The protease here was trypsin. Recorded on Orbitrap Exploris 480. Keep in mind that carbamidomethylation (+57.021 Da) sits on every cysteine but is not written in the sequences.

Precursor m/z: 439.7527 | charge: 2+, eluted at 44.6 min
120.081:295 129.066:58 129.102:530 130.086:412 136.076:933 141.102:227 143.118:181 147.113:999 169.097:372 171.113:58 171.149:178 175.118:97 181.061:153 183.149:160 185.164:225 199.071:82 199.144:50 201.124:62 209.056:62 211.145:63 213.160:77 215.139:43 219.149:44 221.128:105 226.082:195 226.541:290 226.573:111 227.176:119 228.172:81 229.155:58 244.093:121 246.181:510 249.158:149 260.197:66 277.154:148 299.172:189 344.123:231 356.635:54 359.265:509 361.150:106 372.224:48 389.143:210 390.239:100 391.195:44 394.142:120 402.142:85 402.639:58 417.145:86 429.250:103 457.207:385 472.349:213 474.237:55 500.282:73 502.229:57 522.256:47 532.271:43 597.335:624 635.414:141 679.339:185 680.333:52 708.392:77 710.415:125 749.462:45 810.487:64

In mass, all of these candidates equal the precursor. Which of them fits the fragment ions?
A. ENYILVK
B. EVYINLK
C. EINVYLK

A, namely ENYILVK. How many b and y ions does each candidate match? 7 for A, 3 for B and 3 for C.

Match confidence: 99%
Fragment matches: 129.102 -> y1-H2O | 130.086 -> y1-NH3 | 136.076 -> Imm-Y | 147.113 -> y1 | 226.082 -> b2-H2O | 228.172 -> y2-H2O | 229.155 -> y2-NH3 | 244.093 -> b2 | 246.181 -> y2 | 359.265 -> y3 | 389.143 -> b3-H2O | 390.239 -> YIL internal | 391.195 -> NYI internal | 472.349 -> y4 | 502.229 -> b4-H2O | 635.414 -> y5 | 749.462 -> y6